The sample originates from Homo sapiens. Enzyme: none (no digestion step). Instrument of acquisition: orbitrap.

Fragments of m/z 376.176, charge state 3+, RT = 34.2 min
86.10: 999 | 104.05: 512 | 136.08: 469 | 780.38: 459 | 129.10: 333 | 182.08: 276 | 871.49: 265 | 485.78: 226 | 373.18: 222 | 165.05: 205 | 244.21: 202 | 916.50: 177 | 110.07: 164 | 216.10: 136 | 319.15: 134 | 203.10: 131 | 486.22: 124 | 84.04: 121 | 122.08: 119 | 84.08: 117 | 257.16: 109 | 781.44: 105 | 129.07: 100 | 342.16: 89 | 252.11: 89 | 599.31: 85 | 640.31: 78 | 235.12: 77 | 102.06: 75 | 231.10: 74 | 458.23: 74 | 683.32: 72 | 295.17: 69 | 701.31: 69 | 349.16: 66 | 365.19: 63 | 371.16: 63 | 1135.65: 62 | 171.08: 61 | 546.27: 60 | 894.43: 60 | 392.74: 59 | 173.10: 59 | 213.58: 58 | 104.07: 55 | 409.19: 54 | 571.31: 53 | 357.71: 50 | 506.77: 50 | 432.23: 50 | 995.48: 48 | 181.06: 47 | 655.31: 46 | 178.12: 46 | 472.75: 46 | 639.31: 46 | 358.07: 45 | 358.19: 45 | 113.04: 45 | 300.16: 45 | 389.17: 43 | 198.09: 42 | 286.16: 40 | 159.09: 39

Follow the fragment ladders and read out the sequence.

Precursor: m/z 376.176; charge: 3+; neutral mass: 1125.506 Da.

y ions, from the C-terminus, starting at water plus a proton (19.018):
y1 182.08: +163.06 = Y
y2 295.17: +113.09 = L/I
y3 432.23: +137.06 = H
y4 546.27: +114.04 = N
y5 683.32: +137.05 = H
y6 780.38: +97.06 = P
y7 894.43: +114.05 = N
y8 995.48: +101.05 = T
The last y ion falls 131.03 short of MH+, which corresponds to M

Peptide match MTNPHNHLY; calc. mass 1125.503 Da. Telling L from I takes more than these masses.

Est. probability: 99%
Matched peaks: 86.10 (imm L/I), 104.05 (imm M), 136.08 (imm Y), 780.38 (y6), 182.08 (y1), 110.07 (imm H), 216.10 (internal TN), 342.16 (y5²⁺), 252.11 (internal HN), 599.31 (internal PHNHL), 235.12 (internal PH), 683.32 (y5), 295.17 (y2), 349.16 (internal NPH), 365.19 (internal NHL), 546.27 (y4), 894.43 (y7), 432.23 (y3), 995.48 (y8), 389.17 (internal HNH), 198.09 (internal TN-H2O)